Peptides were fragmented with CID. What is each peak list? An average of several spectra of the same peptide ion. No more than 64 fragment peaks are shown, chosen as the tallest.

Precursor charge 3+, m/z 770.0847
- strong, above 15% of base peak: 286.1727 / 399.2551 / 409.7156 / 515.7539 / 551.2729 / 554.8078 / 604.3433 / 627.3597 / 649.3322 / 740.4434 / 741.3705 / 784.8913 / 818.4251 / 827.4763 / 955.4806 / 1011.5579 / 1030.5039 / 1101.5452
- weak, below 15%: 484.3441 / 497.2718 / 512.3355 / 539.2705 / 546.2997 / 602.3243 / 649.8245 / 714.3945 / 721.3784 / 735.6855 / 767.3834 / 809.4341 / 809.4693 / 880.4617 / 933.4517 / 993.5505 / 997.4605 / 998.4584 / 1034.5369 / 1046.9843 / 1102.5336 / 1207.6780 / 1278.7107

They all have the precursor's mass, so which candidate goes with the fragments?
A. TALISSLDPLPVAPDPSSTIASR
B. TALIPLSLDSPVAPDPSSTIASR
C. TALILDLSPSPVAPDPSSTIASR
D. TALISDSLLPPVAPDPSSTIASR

C
Ion matches (b and y): 15 for A, 15 for B, 21 for C and 15 for D.

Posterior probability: 0.99
Annotated peaks: 286.1727 (b3), 399.2551 (b4), 409.7156 (y8++), 484.3441 (a5), 512.3355 (b5), 515.7539 (y10++), 551.2729 (y11++), 627.3597 (b6), 649.3322 (y13++), 649.8245 (y13++ isotope), 721.3784 (y7), 740.4434 (b7), 741.3705 (y15++), 784.8913 (y16++), 809.4693 (b8-H2O), 818.4251 (y8), 827.4763 (b8), 933.4517 (y9), 955.4806 (y19++), 993.5505 (b10-H2O), 1011.5579 (b10), 1030.5039 (y10), 1101.5452 (y11), 1102.5336 (y11 isotope), 1207.6780 (b12), 1278.7107 (b13)